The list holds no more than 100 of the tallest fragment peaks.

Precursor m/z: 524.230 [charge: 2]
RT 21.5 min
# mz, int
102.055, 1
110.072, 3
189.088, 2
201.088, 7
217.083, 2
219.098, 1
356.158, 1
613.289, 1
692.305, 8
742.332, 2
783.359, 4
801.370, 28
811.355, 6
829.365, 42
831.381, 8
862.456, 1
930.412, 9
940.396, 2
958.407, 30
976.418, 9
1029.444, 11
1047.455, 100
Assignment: SEMRTSHEA
Match confidence: 99%
Formula: C40H66N14O17S; Theoretical neutral mass: 1046.4451 Da; Observed mass: 1046.445 Da; Order not shown by the fragments: S1-E2, M3-S6
Peak labels:
mz,ion
1047.455,precursor
829.365,b7
958.407,b8
801.370,a7
930.412,a8
831.381,y7
692.305,b6
201.088,y2-H2O
811.355,b7-H2O
110.072,immonium H
217.083,b2
940.396,b8-H2O
189.088,a2
356.158,y3
219.098,y2
102.055,immonium E

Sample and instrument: The specimen is from Homo sapiens. Sample conditions: strain: HCT116; material: colon cancer cells. A protease was not used on the sample before the peptides were measured. What were the spectra measured on? Orbitrap Fusion Lumos.